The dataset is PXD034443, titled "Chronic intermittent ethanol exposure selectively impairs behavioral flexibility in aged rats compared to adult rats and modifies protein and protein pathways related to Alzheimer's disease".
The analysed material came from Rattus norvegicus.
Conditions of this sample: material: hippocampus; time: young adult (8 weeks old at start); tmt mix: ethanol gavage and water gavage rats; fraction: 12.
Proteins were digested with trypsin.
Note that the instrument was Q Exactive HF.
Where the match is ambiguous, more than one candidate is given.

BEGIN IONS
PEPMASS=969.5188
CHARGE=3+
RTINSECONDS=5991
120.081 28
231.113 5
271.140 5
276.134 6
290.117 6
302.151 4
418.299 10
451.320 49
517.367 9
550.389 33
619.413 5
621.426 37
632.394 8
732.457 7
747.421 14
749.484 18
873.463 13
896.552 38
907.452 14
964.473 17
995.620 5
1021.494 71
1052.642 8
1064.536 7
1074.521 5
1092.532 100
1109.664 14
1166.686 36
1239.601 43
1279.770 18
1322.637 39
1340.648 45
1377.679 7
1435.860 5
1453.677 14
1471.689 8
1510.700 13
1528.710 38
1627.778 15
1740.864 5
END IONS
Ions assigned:
ion	m/z
y1	451.320
y2	550.389
y3	621.426
y4	749.484
y5	896.552
y6	995.620
y7	1052.642
y8	1109.664
y9	1166.686
y10	1279.770
y12	1435.860
b1	418.299
b2	517.367
b3	632.394
b4	747.421
b5	907.452
b6	964.473
b7	1021.494
b8	1092.532
b9	1239.601
b10	1340.648
b11	1471.689
b12	1528.710
b13	1627.778
b14	1740.864
y4-NH3	732.457
b8-H2O	1074.521
b10-H2O	1322.637
b11-H2O	1453.677
b12-H2O	1510.700
a8	1064.536
GGGV internal	271.140
FQ internal	276.134
TMG internal	290.117
immonium F	120.081
Best hit: (tmtpro)-IVDDC(cam)GGAFTMGVIGGGVFQAVK(tmtpro), 99%
Elemental formula: C117[13C]14H210N28[15N]4O37S2
Monoisotopic mass: 2905.5327 Da
Intensity explained: 96%
Bonds covered: 22 of 22
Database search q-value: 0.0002
Protein match: Translocase of inner mitochondrial membrane 17b (Timm17b, A0A8J8XD91)
Protein positions: 13-35